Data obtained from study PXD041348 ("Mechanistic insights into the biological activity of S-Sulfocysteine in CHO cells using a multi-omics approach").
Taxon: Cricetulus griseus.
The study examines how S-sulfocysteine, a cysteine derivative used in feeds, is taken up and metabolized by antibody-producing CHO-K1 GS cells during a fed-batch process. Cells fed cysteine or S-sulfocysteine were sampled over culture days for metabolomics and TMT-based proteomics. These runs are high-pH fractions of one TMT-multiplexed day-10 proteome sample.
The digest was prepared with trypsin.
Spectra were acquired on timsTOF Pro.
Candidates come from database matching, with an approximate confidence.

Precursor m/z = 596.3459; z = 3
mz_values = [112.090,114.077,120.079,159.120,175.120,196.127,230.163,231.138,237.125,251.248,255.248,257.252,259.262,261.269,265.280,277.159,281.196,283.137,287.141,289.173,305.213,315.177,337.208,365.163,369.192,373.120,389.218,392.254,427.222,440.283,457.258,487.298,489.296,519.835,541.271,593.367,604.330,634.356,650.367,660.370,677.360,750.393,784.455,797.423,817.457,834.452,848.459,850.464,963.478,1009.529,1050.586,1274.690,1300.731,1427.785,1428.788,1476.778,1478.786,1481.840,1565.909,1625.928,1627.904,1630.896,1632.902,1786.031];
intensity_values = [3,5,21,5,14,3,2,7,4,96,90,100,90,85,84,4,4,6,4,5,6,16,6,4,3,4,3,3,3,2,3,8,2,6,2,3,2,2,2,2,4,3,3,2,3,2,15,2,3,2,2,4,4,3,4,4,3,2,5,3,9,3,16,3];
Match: [+304.2071]-SK[+304.2071]DVFDQLAR, probability 0.90
Modified residues: a TMTpro tag on the N-terminus and a TMTpro tag on K2
Formula: C67[13C]14H133N17[15N]4O23
Calculated mass: 1786.0234 Da
Share of listed intensity explained: 11%
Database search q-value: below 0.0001
Residues the ladder does not order: L8-A9
Fragment annotation: imm. F at 120.08, y7 at 848.46, y1 at 175.12, y4 at 487.30, intact tag at 305.21, b4++ at 519.84, b6 at 1300.73, b7 at 1428.79, b1 at 392.25, b5++ at 593.37, y8 at 963.48